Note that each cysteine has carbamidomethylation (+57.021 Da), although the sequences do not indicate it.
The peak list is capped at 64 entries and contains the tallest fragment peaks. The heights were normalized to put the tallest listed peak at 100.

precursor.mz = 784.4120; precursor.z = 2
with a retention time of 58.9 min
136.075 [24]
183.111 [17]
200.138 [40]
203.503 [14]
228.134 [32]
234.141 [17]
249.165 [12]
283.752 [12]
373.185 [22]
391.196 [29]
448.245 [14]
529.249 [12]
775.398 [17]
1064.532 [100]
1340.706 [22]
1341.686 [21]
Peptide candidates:
* QVYIPSWFVVDSK (90%)
Modifications: none
Elemental formula: C76H110N16O20
Intensity explained: 78%
Backbone bonds with an ion: 5 of 12
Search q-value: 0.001
Protein match: WD repeat-containing protein 48 homolog (wdr-48, Q20059)
Residues: 444-456
Precursor neutral mass: 1566.809 Da
Stretches of unproven order: Q1-V2, P5-V9, V10-D11, S12-K13
Fragment annotation:
136.08 → immonium Y
200.14 → a2
228.13 → b2
234.14 → y2
373.19 → b3-18
391.20 → b3
448.25 → y4
775.40 → prec-18(2+)
1064.53 → y9
1340.71 → y11

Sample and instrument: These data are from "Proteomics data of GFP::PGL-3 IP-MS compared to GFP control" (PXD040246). Species of origin: Caenorhabditis elegans. Conditions of this sample: material: embryos; treatment: heat stress (26 °C); extract: GFP-Trap immunoprecipitation. enzyme=trypsin. MS/MS on Orbitrap Exploris 480, fragmentation by HCD.